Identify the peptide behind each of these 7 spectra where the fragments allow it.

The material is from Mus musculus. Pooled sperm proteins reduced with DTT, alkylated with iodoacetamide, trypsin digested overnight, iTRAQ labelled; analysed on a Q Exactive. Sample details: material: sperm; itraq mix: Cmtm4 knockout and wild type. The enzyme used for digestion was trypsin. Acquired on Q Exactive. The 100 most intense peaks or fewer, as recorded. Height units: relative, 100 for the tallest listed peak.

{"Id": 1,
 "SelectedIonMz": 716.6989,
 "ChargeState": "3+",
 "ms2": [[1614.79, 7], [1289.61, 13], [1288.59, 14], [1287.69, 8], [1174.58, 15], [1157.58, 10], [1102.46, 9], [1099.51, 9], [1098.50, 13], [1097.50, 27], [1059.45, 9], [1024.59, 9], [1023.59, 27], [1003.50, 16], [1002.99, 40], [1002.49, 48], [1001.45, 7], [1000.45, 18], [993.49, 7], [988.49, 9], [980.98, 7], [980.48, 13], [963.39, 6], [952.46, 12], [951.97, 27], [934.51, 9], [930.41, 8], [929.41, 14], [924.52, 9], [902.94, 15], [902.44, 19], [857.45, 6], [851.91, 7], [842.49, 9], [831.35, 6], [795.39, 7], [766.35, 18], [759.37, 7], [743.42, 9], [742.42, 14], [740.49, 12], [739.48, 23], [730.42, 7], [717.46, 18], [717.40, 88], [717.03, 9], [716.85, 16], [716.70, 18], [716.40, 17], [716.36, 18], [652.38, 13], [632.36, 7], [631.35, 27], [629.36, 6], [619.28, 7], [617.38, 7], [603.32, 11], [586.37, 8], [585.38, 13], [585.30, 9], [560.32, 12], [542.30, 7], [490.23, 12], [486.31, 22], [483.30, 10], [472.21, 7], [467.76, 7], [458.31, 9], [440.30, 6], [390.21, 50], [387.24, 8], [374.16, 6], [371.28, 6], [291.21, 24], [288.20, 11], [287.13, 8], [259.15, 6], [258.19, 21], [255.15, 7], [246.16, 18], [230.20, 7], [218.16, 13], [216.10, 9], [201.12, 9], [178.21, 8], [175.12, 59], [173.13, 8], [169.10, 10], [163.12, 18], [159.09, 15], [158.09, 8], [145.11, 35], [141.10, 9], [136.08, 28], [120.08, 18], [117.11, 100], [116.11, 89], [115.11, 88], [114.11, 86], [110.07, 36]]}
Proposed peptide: none found

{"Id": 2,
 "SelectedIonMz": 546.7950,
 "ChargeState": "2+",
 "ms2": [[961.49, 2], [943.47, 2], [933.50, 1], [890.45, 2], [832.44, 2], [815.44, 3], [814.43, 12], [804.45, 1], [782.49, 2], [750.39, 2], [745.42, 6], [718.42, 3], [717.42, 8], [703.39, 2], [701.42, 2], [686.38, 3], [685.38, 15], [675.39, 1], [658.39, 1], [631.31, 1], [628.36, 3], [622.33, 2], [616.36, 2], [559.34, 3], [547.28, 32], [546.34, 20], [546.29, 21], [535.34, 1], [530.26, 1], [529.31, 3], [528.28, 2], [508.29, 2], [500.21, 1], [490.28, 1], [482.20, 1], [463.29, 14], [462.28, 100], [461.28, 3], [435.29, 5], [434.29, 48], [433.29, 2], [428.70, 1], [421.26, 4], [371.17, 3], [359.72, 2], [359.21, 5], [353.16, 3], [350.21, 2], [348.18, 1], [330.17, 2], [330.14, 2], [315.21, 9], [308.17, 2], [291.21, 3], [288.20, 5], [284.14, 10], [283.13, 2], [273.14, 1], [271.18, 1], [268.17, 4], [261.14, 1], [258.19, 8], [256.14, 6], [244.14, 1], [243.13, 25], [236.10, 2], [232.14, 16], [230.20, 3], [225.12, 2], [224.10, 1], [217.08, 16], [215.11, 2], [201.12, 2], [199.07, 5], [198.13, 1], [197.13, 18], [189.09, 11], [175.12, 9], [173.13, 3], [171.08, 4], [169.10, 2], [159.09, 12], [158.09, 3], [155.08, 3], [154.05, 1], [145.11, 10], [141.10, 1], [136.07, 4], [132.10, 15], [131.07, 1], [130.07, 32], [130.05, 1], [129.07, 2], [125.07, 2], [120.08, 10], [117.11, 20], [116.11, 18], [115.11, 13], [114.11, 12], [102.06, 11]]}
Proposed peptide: [iTRAQ4plex]-IGFPWSEI (prob. 99%)
Monoisotopic mass: 1091.5773 Da; Intensity explained: 62%; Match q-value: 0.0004; Cleavage: one end was not made by the enzyme
Peak labels: 132.10 is y1; 261.14 is y2; 348.18 is y3; 631.31 is y5; 258.19 is b1; 315.21 is b2; 462.28 is b3; 559.34 is b4; 745.42 is b5; 832.44 is b6; 961.49 is b7; 243.13 is y2-H2O; 330.17 is y3-H2O; 814.43 is b6-H2O; 943.47 is b7-H2O; 230.20 is a1; 434.29 is a3; 717.42 is a5; 804.45 is a6; 933.50 is a7; 189.09 is int(SE-CO); 199.07 is int(SE-H2O); 217.08 is int(SE); 256.14 is int(PW-CO); 284.14 is int(PW); 353.16 is int(PWS-H2O); 371.17 is int(PWS); 500.21 is int(PWSE); 102.06 is imm. E; 120.08 is imm. F; 159.09 is imm. W; 145.11 is tag ion; 114.11 is tag reporter; 115.11 is tag reporter; 116.11 is tag reporter; 117.11 is tag reporter; 244.14 is y2-H2O iso1; 435.29 is a3 iso1; 463.29 is b3 iso1; 718.42 is a5 iso1; 815.44 is b6-H2O iso1

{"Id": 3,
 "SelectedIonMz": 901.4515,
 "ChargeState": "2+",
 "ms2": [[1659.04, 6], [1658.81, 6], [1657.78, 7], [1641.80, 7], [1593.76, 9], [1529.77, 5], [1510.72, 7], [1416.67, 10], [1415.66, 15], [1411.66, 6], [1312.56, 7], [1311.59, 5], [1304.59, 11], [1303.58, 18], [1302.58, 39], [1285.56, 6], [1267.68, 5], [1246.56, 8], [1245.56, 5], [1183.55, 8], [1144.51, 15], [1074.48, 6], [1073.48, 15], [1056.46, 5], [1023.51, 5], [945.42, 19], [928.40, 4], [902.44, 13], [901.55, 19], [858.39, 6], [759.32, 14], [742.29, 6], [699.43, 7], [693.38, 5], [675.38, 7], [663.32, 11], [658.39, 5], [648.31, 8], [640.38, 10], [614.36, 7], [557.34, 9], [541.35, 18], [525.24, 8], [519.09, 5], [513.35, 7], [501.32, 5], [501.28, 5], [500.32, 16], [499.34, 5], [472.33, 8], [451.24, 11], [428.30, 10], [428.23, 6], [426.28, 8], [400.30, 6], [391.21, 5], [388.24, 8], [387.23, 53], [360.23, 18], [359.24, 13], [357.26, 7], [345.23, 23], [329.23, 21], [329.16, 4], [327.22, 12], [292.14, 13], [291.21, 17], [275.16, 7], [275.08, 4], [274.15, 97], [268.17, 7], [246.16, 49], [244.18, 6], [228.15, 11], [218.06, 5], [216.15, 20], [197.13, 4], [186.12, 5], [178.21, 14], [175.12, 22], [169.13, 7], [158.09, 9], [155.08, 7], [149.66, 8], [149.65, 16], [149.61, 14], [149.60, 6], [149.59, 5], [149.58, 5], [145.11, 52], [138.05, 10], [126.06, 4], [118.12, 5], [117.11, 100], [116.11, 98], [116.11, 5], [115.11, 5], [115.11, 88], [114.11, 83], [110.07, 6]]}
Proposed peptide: [iTRAQ4plex]-EILGTAQSVGC[Carbamidomethyl]NVD[Dehydrated]GR (prob. 85%) / anything else (prob. 15%)
Monoisotopic mass: 1800.8910 Da; Intensity explained: 65%; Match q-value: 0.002
Peak labels: 175.12 is y1; 329.16 is y3; 428.23 is y4; 759.32 is y7; 858.39 is y8; 945.42 is y9; 1073.48 is y10; 1144.51 is y11; 1245.56 is y12; 1302.58 is y13; 1415.66 is y14; 274.15 is b1; 387.23 is b2; 500.32 is b3; 557.34 is b4; 658.39 is b5; 158.09 is y1-NH3; 525.24 is y5-NH3; 742.29 is y7-NH3; 928.40 is y9-NH3; 1056.46 is y10-NH3; 1285.56 is y13-NH3; 640.38 is b5-H2O; 246.16 is a1; 359.24 is a2; 472.33 is a3; 218.06 is int(GC[Carbamidomethyl]); 275.08 is int(C[Carbamidomethyl]N); 145.11 is tag ion; 114.11 is tag reporter; 115.11 is tag reporter; 115.11 is tag reporter; 116.11 is tag reporter; 116.11 is tag reporter; 117.11 is tag reporter; 118.12 is tag reporter iso1; 275.16 is b1 iso1; 388.24 is b2 iso1; 501.32 is b3 iso1; 1074.48 is y10 iso1; 1303.58 is y13 iso1; 1416.67 is y14 iso1

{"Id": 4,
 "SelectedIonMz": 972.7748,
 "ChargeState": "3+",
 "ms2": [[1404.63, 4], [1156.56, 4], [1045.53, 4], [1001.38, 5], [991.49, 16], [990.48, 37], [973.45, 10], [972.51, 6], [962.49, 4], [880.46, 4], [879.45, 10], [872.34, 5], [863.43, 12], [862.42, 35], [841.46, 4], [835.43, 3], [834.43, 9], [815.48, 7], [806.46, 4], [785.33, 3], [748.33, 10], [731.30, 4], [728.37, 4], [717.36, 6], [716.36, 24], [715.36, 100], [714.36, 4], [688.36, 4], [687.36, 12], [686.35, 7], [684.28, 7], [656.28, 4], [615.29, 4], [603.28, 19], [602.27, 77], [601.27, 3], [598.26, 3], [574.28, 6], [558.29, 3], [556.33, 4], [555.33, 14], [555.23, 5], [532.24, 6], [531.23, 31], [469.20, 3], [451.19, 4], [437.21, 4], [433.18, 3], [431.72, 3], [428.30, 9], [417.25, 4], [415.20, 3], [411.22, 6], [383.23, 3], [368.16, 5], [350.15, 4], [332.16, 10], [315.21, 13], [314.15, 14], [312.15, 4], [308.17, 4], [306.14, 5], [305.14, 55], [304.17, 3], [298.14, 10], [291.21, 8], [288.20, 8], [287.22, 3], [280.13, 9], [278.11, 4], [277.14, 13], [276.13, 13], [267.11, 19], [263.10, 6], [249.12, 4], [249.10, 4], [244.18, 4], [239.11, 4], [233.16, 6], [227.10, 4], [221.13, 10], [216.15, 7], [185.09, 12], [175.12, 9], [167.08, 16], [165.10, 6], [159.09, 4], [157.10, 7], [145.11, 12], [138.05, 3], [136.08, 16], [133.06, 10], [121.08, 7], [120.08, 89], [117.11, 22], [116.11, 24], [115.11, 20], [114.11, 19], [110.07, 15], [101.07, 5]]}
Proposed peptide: [iTRAQ4plex]-C[Carbamidomethyl]PEALFQPSFLGMESC[Carbamidomethyl]GIHETTFN (prob. 90%)
Monoisotopic mass: 2915.3050 Da; Intensity explained: 78%; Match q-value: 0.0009; Cleavage: one end was not made by the enzyme
Peak labels: 133.06 is y1; 280.13 is y2; 748.33 is y6; 305.14 is b1; 531.23 is b3; 602.27 is b4; 715.36 is b5; 862.42 is b6; 990.48 is b7; 263.10 is y2-NH3; 731.30 is y6-NH3; 1156.56 is b9-H2O; 277.14 is a1; 574.28 is a4; 687.36 is a5; 834.43 is a6; 962.49 is a7; 157.10 is int(PS-CO); 167.08 is int(PS-H2O); 185.09 is int(PS); 221.13 is int(TF-CO); 227.10 is int(PE); 239.11 is int(HE-CO); 249.10 is int(HE-H2O); 249.12 is int(TF); 267.11 is int(HE); 276.13 is int(FQ); 298.14 is int(PEA); 308.17 is int(GIH); 314.15 is int(PSF-H2O); 332.16 is int(PSF); 350.15 is int(HET-H2O); 368.16 is int(HET); 411.22 is int(PEAL); 437.21 is int(GIHE); 469.20 is int(HETT); 558.29 is int(PEALF); 686.35 is int(PEALFQ); 101.07 is imm. Q; 110.07 is imm. H; 120.08 is imm. F; 145.11 is tag ion; 114.11 is tag reporter; 115.11 is tag reporter; 116.11 is tag reporter; 117.11 is tag reporter; 121.08 is imm. F iso1; 306.14 is b1 iso1; 532.24 is b3 iso1; 603.28 is b4 iso1; 688.36 is a5 iso1; 716.36 is b5 iso1; 717.36 is b5 iso2; 835.43 is a6 iso1; 863.43 is b6 iso1; 991.49 is b7 iso1

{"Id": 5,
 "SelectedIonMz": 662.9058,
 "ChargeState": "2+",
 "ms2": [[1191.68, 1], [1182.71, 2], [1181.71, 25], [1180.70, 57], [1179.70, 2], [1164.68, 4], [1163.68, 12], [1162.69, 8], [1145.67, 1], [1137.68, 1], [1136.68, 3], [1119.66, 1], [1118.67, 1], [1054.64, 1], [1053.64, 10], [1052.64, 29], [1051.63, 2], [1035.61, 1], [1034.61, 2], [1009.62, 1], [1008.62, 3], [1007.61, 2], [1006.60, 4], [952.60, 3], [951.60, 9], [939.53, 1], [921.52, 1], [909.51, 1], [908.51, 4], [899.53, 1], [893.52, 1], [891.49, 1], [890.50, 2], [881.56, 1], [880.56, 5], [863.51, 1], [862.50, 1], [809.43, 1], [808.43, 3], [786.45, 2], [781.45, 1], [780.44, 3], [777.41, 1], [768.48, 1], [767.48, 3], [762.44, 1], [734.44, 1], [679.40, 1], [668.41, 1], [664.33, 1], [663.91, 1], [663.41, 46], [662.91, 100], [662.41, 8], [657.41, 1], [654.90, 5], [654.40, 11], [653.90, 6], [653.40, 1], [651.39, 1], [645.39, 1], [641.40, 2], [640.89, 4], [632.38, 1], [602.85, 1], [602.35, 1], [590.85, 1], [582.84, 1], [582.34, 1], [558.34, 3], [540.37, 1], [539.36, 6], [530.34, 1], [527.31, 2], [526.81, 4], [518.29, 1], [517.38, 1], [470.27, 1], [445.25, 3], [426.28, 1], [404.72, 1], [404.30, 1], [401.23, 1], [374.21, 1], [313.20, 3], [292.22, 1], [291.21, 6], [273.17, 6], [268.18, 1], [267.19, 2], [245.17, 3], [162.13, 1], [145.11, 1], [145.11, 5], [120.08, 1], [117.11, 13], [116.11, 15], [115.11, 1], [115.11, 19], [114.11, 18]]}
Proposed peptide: [iTRAQ4plex]-QTALVELLK[iTRAQ4plex] plus a sodium ion in place of a proton (+21.982 Da), site not determined (prob. 90%)
Peak labels: 291.21 is y1; 404.30 is y2; 517.38 is y3; 668.41 is y4; 767.48 is y5; 880.56 is y6; 951.60 is y7; 1052.64 is y8; 273.17 is b1; 374.21 is b2; 445.25 is b3; 558.34 is b4; 657.41 is b5; 808.43 is b6; 921.52 is b7; 1034.61 is b8; 245.17 is a1; 530.34 is a4; 893.52 is a7; 1006.60 is a8; 653.90 is prec-H2O(2+); 654.40 is prec-NH3(2+); 662.91 is prec(2+); 145.11 is tag ion; 114.11 is tag reporter; 115.11 is tag reporter; 115.11 is tag reporter; 116.11 is tag reporter; 117.11 is tag reporter; 292.22 is y1 iso1; 654.90 is prec-NH3(2+) iso1; 663.41 is prec(2+) iso1; 663.91 is prec(2+) iso2; 768.48 is y5 iso1; 809.43 is b6 iso1; 881.56 is y6 iso1; 952.60 is y7 iso1; 1007.61 is a8 iso1; 1035.61 is b8 iso1; 1053.64 is y8 iso1; 1054.64 is y8 iso2

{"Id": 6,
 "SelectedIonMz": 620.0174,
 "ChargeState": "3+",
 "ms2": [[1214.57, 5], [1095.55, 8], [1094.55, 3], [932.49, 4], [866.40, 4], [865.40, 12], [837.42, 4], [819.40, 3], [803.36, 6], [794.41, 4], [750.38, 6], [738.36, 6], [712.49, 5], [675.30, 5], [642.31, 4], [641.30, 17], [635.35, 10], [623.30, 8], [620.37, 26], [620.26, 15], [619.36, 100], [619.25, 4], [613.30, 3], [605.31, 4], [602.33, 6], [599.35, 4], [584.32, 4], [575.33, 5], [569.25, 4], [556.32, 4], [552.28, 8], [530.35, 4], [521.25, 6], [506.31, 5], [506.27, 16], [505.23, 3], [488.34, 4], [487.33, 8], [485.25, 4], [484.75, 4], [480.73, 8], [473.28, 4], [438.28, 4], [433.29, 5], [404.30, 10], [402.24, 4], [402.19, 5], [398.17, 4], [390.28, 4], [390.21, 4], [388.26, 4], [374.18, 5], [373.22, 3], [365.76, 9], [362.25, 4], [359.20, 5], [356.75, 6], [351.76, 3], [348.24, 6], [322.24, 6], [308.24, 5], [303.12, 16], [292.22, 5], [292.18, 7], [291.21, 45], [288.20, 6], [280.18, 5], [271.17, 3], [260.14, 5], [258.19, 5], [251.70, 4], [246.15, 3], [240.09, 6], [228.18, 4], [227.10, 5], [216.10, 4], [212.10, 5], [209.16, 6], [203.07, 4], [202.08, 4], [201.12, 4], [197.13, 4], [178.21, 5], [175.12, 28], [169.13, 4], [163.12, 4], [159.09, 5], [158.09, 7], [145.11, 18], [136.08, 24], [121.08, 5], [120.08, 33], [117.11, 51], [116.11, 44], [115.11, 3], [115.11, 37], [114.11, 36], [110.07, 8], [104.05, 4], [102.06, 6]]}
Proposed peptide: [iTRAQ4plex]-K[iTRAQ4plex]LLSYVDDEAFIR selected as M+1 (prob. 99%)
Monoisotopic mass: 1856.0287 Da; Intensity explained: 40%; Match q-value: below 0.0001
Peak labels: 175.12 is y1; 288.20 is y2; 506.31 is y4; 635.35 is y5; 750.38 is y6; 865.40 is y7; 1214.57 is y10; 209.16 is b1(2+); 322.24 is b3(2+); 365.76 is b4(2+); 158.09 is y1-NH3; 271.17 is y2-NH3; 712.49 is b4-H2O; 356.75 is b4-H2O(2+); 438.28 is b5-H2O(2+); 102.06 is imm. E; 120.08 is imm. F; 136.08 is imm. Y; 145.11 is tag ion; 114.11 is tag reporter; 115.11 is tag reporter; 115.11 is tag reporter; 116.11 is tag reporter; 117.11 is tag reporter; 121.08 is imm. F iso1; 866.40 is y7 iso1

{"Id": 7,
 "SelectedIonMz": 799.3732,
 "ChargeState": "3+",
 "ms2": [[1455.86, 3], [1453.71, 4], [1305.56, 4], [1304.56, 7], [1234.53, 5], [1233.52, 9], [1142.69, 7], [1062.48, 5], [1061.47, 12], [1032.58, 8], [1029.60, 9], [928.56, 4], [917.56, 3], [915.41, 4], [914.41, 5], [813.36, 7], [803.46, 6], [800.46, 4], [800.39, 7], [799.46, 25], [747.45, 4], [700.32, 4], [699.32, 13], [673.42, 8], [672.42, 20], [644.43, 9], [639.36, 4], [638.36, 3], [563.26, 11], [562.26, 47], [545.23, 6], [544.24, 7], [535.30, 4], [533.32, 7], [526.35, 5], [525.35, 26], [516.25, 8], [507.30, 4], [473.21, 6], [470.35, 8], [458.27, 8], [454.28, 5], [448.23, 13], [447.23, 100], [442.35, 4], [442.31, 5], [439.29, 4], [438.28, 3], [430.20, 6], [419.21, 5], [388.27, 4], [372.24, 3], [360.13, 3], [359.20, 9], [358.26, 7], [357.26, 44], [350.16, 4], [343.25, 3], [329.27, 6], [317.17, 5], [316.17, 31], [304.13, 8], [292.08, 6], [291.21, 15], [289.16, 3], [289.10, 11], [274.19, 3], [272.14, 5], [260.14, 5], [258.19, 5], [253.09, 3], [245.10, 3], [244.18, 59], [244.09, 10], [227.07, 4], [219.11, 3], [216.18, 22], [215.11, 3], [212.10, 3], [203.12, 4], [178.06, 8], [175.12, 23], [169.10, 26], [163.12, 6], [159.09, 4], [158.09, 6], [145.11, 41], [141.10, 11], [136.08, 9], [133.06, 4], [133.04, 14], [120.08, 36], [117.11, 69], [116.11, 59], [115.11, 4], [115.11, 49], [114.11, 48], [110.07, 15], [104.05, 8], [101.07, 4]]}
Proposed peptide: [iTRAQ4plex]-VIPAFMC[Carbamidomethyl]QAGDFTNHN[Deamidated]GTGGR selected as M+1 (prob. 90%)
Monoisotopic mass: 2394.0967 Da; Intensity explained: 79%
Peak labels: 175.12 is y1; 289.16 is y3; 447.23 is y5; 562.26 is y6; 699.32 is y7; 350.16 is y7(2+); 813.36 is y8; 914.41 is y9; 1061.47 is y10; 1233.52 is y12; 1304.56 is y13; 244.18 is b1; 357.26 is b2; 525.35 is b4; 672.42 is b5; 803.46 is b6; 158.09 is y1-NH3; 215.11 is y2-NH3; 272.14 is y3-NH3; 430.20 is y5-NH3; 544.24 is y6-H2O; 545.23 is y6-NH3; 216.18 is a1; 329.27 is a2; 644.43 is a5; 141.10 is int(PA-CO); 169.10 is int(PA); 219.11 is int(AF); 244.09 is int(AGD); 253.09 is int(HN[Deamidated]); 289.10 is int(C[Carbamidomethyl]Q); 292.08 is int(MC[Carbamidomethyl]); 316.17 is int(PAF); 360.13 is int(C[Carbamidomethyl]QA); 101.07 is imm. Q; 104.05 is imm. M; 110.07 is imm. H; 120.08 is imm. F; 133.04 is imm. C(cam); 145.11 is tag ion; 114.11 is tag reporter; 115.11 is tag reporter; 115.11 is tag reporter; 116.11 is tag reporter; 117.11 is tag reporter; 245.10 is int(AGD) iso1; 317.17 is int(PAF) iso1; 358.26 is b2 iso1; 448.23 is y5 iso1; 526.35 is b4 iso1; 563.26 is y6 iso1; 673.42 is b5 iso1; 700.32 is y7 iso1; 915.41 is y9 iso1; 1062.48 is y10 iso1; 1234.53 is y12 iso1; 1305.56 is y13 iso1